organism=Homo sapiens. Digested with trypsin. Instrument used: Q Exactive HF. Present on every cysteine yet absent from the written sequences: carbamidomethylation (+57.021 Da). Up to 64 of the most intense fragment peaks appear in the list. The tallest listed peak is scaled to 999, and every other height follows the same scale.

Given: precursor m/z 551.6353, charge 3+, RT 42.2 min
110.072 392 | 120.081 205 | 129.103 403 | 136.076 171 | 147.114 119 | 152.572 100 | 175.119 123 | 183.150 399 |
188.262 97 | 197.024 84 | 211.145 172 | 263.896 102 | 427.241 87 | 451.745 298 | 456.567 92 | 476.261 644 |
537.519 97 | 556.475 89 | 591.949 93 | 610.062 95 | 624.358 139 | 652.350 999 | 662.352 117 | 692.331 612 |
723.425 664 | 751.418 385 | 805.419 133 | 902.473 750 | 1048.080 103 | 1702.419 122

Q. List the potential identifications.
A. NRVGPQVPLSEPGFR (secure, 99%)

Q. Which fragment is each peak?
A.
| m/z | ion |
|---|---|
| 120.081 | imm F |
| 175.119 | y1 |
| 183.150 | int PL-CO |
| 211.145 | int PL |
| 427.241 | b4 |
| 451.745 | y8^2+ |
| 476.261 | y4 |
| 624.358 | a6 |
| 652.350 | b6 |
| 692.331 | y6 |
| 723.425 | a7 |
| 751.418 | b7 |
| 805.419 | y7 |
| 902.473 | y8 |